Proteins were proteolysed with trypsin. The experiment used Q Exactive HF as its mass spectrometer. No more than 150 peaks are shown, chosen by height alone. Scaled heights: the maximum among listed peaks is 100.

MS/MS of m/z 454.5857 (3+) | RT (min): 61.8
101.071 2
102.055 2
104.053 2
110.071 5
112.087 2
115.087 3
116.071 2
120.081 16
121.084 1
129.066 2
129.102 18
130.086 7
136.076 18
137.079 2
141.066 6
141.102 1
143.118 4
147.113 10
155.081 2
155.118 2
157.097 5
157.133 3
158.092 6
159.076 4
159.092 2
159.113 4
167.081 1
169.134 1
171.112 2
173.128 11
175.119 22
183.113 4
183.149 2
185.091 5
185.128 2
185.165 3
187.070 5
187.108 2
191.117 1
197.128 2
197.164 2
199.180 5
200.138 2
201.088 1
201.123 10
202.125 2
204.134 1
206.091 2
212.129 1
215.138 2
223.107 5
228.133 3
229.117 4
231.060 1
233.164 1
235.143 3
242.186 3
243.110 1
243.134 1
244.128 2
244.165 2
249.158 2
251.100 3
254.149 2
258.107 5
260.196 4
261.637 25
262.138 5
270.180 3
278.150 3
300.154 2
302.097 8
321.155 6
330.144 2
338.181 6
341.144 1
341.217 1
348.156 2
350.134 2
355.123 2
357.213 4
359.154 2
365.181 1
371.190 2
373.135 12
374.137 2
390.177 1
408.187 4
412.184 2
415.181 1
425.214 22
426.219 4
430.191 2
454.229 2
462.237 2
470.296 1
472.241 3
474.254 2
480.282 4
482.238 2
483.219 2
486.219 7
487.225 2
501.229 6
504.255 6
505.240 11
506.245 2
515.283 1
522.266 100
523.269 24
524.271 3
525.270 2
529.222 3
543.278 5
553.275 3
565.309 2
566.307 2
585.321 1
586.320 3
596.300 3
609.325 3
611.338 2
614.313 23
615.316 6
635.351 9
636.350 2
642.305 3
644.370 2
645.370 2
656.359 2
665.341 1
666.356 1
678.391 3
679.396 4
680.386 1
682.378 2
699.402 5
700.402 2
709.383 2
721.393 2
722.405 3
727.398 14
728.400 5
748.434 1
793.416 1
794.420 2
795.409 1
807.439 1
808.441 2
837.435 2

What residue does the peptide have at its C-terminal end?
The residue is arginine (R).

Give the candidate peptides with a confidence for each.
IKDDAALLPSYR
Conf.: 0.98
Lower-ranked matches: none found

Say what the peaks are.
ion	m/z
immonium R-NH3	112.087
immonium Y	136.076
immonium Y M+1	137.079
int(PS-CO)	157.097
int(AL-CO)	157.133
y1-NH3	158.092
int(DA-CO)	159.076
int(PS-H2O)	167.081
y1	175.119
int(PS)	185.091
int(AL)	185.128
int(DA)	187.070
int(SY-CO)	223.107
int(DD)	231.060
b2	242.186
int(KD)	244.128
int(SY)	251.100
int(DAA)	258.107
y4++	261.637
y4++ M+1	262.138
int(DDA)	302.097
y2-NH3	321.155
int(PSY-H2O)	330.144
y2	338.181
int(PSY)	348.156
b3	357.213
int(KDD)	359.154
int(DAAL)	371.190
int(DDAA)	373.135
int(DDAA) M+1	374.137
y3-NH3	408.187
y3	425.214
y3 M+1	426.219
int(KDDA)	430.191
b4	472.241
y4-H2O	504.255
y4-NH3	505.240
y4-NH3 M+1	506.245
a5	515.283
y4	522.266
y4 M+1	523.269
y4 M+2	524.271
y4 M+3	525.270
b5	543.278
a6	586.320
b6-H2O	596.300
b6	614.313
b6 M+1	615.316
y5	635.351
y5 M+1	636.350
a7	699.402
a7 M+1	700.402
b7-H2O	709.383
b7	727.398
b7 M+1	728.400
y6	748.434

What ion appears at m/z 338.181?
mz=338.181; ion=y2; description=the last 2 residues (YR), charge 1+

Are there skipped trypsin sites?
The peptide has 1, after K2.

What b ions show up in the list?
b2, b3, b4, b5, b6 and b7.